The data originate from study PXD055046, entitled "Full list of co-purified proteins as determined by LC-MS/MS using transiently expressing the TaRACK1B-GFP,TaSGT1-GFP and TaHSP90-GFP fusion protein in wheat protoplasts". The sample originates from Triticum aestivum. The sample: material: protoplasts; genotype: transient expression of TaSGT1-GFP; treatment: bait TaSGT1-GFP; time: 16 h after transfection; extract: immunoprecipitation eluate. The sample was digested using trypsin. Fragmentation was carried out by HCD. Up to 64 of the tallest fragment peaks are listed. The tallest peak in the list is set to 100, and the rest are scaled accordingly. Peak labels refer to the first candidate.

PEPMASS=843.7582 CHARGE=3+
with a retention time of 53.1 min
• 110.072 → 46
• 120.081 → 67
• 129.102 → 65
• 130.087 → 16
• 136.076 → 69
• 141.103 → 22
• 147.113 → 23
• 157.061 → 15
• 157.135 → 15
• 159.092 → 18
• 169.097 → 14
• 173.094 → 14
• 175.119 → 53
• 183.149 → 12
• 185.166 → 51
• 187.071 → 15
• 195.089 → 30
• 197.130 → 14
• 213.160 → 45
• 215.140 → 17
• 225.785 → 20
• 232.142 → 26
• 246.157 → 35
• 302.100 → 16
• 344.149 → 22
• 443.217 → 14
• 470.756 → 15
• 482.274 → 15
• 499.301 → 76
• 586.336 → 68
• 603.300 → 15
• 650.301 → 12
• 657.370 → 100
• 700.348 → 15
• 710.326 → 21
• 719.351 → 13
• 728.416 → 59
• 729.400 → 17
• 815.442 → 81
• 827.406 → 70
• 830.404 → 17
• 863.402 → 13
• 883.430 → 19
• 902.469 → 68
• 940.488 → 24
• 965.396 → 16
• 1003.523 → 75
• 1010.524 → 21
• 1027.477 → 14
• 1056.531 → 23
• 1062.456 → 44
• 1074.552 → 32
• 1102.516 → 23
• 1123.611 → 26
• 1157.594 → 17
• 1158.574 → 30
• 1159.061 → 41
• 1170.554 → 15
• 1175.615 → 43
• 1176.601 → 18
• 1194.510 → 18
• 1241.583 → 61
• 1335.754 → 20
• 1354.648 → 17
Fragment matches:
y1	175.12
y2	232.14
y5	499.30
y6	586.34
y7	657.37
y8	728.42
y9	815.44
y10	902.47
y11	1003.52
y12	1074.55
y13	1175.62
b2	195.09
b8	827.41
b9	940.49
b9++	470.76
b11	1170.55
b12	1241.58
b13	1354.65
y5-NH3	482.27
y10-NH3++	443.22
y12-H2O	1056.53
y13-H2O	1157.59
y13-NH3	1158.57
b7-H2O	710.33
b14-H2O++	719.35
internal PA-CO	141.10
internal PA	169.10
internal TA	173.09
internal IV-CO	185.17
internal DA	187.07
internal TI-H2O	197.13
internal IV	213.16
internal TI	215.14
internal DDA	302.10
internal IDD	344.15
immonium H	110.07
immonium F	120.08
Best hit: GHFGDTIVIDDALTATSSAASPAVGR [high, 99%]
Modifications: none
Calculated monoisotopic mass: 2528.2507 Da
Explained intensity: 69%
Bond coverage: 16 of 25
Observed mass: 2528.253 Da
Residues whose order the peaks leave open: G1-H2, F3-V8, P22-V24